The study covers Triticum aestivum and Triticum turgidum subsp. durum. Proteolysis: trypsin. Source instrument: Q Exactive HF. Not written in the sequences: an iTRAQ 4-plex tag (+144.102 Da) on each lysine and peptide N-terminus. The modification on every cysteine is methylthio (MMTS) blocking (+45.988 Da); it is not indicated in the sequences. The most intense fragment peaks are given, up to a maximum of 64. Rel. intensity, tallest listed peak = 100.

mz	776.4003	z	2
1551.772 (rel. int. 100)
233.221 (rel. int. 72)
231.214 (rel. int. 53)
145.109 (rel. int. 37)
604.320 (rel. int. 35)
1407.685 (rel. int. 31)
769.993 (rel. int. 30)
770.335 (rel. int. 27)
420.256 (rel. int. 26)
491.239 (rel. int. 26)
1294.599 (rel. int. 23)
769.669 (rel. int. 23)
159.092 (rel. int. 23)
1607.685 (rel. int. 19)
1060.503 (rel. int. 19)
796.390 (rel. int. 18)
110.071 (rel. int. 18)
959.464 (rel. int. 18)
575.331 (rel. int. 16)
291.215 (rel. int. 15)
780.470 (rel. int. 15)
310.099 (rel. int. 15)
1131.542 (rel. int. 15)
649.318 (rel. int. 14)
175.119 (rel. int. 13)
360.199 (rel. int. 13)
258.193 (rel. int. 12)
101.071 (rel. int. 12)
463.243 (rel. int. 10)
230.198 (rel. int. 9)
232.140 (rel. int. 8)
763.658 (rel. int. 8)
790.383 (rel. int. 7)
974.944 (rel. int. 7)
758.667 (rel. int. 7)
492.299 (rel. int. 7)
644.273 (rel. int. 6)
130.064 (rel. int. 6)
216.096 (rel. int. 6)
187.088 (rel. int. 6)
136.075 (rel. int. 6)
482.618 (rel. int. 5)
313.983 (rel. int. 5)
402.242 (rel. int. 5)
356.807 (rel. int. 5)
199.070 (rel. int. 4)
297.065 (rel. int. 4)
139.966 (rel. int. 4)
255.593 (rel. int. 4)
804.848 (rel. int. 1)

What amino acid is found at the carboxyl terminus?
Lysine (K)

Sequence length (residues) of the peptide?
The peptide has 11 residues.

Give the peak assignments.
ion	m/z
imm Y	136.075
tag ion	145.109
a1	230.198
b1	258.193
y1	291.215
y2-H2O	402.242
y2	420.256
b3	492.299
b4-H2O	575.331
y5	649.318
y6	796.390
y7	959.464
y8	1060.503
y9	1131.542
y10	1294.599

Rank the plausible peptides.
IYATYFGGDEK (confidence 99%)

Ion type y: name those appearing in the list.
y1, y2, y5, y6, y7, y8, y9 and y10.

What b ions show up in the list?
b1 and b3.

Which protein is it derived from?
Alanine--tRNA ligase (TRITD_7Av1G087460, A0A9R1BMN7, Triticum turgidum), residues 195 to 205 (not unique: other genes encoding it, 9).